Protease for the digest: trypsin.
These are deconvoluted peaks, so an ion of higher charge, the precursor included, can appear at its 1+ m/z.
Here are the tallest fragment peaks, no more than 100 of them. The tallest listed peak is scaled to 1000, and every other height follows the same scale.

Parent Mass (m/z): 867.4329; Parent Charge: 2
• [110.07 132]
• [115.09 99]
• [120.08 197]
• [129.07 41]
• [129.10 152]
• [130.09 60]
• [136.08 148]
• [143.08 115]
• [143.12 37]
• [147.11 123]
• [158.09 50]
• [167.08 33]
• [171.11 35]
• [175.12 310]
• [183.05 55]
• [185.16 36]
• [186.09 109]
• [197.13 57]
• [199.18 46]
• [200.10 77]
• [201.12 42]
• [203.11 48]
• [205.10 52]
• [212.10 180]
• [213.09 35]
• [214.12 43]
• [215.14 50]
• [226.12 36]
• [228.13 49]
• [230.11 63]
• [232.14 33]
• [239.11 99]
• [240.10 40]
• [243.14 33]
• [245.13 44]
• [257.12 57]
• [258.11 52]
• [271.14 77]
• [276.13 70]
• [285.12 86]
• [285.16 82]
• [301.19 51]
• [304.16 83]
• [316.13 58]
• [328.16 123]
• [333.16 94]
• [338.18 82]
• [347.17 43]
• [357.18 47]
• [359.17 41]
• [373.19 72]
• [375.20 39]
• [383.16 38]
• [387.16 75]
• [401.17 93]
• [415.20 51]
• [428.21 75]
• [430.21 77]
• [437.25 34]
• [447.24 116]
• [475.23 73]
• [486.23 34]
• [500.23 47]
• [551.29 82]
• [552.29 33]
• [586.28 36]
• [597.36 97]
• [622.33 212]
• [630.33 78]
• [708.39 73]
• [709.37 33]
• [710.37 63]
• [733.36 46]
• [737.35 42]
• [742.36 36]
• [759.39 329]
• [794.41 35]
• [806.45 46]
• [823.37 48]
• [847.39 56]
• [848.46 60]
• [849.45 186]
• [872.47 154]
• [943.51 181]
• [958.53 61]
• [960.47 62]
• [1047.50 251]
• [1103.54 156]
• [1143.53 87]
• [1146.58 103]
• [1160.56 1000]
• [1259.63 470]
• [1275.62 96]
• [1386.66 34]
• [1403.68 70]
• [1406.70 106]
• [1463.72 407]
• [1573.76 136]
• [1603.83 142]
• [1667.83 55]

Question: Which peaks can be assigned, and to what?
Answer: 110.07: Imm-H; 115.09: a2; 120.08: Imm-F; 136.08: Imm-Y; 143.08: b2; 158.09: y1-NH3; 175.12: y1; 186.09: int(QG); 200.10: int(AQ); 205.10: int(GF); 214.12: int(NV); 257.12: int(AQG); 271.14: b3; 285.16: int(ANV); 328.16: b4; 333.16: int(QGF); 338.18: y2; 437.25: y3; 447.24: a5; 475.23: b5; 551.29: y4; 622.33: y5; 742.36: y6-NH3; 759.39: y6; 872.47: y7; 943.51: y8; 1103.54: y9; 1143.53: y10-NH3; 1160.56: y10; 1259.63: y11; 1406.70: y12; 1463.72: y13

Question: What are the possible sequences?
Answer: AAQGFVGC(cam)ALHANVYR (firm, 99%)